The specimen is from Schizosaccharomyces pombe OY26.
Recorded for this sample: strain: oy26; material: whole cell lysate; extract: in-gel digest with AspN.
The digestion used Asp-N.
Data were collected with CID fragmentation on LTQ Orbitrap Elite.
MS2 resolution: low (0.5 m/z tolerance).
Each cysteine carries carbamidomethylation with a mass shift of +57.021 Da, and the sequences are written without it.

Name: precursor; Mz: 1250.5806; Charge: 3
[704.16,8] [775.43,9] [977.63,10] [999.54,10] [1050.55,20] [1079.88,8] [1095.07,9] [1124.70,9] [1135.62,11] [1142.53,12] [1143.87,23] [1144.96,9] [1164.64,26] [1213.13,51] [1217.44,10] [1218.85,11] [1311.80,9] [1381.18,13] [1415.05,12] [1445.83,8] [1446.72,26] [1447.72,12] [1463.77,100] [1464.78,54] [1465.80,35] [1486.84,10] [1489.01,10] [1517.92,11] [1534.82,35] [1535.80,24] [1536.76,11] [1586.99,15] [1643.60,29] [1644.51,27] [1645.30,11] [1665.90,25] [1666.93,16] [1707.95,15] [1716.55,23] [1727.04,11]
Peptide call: DDKTMLAFGYTLEQINMIMAPMANGGKETLGSMGN, 90%
Modifications: none
Molecular formula: C159H257N41O53S5
Calculated mass: 3748.7279 Da
Precursor mass error: -2.1 ppm
Cleavages seen: 11 of 34
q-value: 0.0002
Source protein: Glutamate synthase [NADH] (glt1, Q9C102)
Organism: Schizosaccharomyces pombe
Order not shown by the fragments: D1-A7, G9-Y10, T11-I15, N16-I18, P21-A23, G25-T29, G31-N35
What each peak is:
[704.16,8][n/a] [775.43,9][b7] [977.63,10][b17-H2O^2] [999.54,10][n/a] [1050.55,20][y11] [1079.88,8][n/a] [1095.07,9][n/a] [1124.70,9][n/a] [1135.62,11][n/a] [1142.53,12][b10] [1143.87,23][n/a] [1144.96,9][n/a] [1164.64,26][y12] [1213.13,51][n/a] [1217.44,10][n/a] [1218.85,11][n/a] [1311.80,9][n/a] [1381.18,13][n/a] [1415.05,12][y27^2] [1445.83,8][y15-H2O] [1446.72,26][y15-NH3] [1447.72,12][y15-NH3+i] [1463.77,100][y15] [1464.78,54][y15+i] [1465.80,35][n/a] [1486.84,10][n/a] [1489.01,10][n/a] [1517.92,11][n/a] [1534.82,35][y16] [1535.80,24][y16+i] [1536.76,11][n/a] [1586.99,15][b29^2] [1643.60,29][b30^2] [1644.51,27][n/a] [1645.30,11][n/a] [1665.90,25][y17] [1666.93,16][y17+i] [1707.95,15][n/a] [1716.55,23][n/a] [1727.04,11][b15]